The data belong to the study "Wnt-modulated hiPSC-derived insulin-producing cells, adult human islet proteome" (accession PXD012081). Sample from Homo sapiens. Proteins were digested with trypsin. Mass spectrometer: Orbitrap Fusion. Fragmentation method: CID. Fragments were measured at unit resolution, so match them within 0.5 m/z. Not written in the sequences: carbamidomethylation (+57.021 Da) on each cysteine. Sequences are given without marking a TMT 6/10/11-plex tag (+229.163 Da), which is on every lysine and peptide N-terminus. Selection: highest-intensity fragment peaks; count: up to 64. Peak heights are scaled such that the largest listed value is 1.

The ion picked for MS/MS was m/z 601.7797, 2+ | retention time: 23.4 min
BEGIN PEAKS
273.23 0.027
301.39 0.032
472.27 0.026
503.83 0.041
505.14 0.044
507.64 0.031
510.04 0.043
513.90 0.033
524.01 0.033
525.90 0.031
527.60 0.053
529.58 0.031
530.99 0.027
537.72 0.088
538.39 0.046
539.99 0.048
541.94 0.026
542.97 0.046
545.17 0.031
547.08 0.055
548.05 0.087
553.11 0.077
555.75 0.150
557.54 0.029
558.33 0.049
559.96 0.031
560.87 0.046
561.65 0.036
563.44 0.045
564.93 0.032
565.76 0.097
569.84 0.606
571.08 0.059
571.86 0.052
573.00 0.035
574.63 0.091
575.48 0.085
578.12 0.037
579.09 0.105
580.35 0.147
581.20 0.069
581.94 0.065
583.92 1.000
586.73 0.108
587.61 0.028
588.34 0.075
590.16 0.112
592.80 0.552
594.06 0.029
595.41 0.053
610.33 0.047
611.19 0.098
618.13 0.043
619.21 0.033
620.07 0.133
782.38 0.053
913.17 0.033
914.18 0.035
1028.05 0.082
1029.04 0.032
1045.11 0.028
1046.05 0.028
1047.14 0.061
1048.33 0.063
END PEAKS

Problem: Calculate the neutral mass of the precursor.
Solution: 1201.545 Da. Working: subtract the proton mass 1.00728 from the m/z, then multiply by 2.

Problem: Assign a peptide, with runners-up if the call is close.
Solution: AASCYMDR (fairly confident)

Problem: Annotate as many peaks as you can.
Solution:
583.92: y(4)
782.38: b(5)
592.80: prec-H2O++